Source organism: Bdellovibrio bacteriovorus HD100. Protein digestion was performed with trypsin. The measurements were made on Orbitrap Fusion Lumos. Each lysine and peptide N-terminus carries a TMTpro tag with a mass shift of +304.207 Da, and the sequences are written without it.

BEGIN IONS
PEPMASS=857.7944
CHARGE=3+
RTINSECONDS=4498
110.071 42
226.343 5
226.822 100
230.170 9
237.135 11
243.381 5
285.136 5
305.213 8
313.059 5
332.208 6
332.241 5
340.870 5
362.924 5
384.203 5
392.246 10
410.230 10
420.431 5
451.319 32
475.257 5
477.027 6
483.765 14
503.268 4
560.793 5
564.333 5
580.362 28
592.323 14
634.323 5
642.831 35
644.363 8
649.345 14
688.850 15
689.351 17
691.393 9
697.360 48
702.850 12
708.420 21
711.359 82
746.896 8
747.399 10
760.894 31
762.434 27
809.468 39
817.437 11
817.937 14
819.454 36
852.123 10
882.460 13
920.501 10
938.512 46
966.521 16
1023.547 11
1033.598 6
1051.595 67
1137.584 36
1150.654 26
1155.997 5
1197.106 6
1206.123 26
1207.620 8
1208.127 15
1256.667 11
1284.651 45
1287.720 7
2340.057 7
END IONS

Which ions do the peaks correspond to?
451.319 [y1 +K]; 580.362 [y2 +E]; 708.420 [y3 +Q]; 809.468 [y4 +T]; 938.512 [y5 +E]; 1051.595 [y6 +I]; 1150.654 [y7 +V]; 1287.720 [y8 +H]; 644.363 [y8^2+]; 392.246 [b1 +S]; 592.323 [b3 +AE]; 649.345 [b4 +G]; 762.434 [b5 +L]; 819.454 [b6 +G]; 966.521 [b7 +F]; 1023.547 [b8 +G]; 1137.584 [b9 +N]; 1284.651 [b10 +F]; 711.359 [b11^2+ +H]; 760.894 [b12^2+ +V]; 817.437 [b13^2+ +I]; 691.393 [y3-NH3]; 920.501 [y5-H2O]; 702.850 [b11-NH3^2+]; 564.333 [a3]; 852.123 [parent-NH3^3+]; 237.135 [int HV]; 285.136 [int FH]; 384.203 [int FHV]; 110.071 [imm H]; 305.213 [tag ion]; 817.937 [b13^2+ isotope]

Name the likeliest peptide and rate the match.
SAEGLGFGNFHVIETQEK
Confidence in the match: 99%
Competing matches: none in contention

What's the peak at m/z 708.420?
The signal at m/z 708.420 is annotated y3: the last 3 residues (QEK), charge 1+.

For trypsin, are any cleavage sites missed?
No missed cleavages.

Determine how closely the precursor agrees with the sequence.
The calculated m/z equals 857.7948; accordingly, the error equals -0.5 ppm.

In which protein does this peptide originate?
tRNA (guanosine(18)-2'-O)-methyltransferase (spoU, Q6MNP1), residues 67 to 84.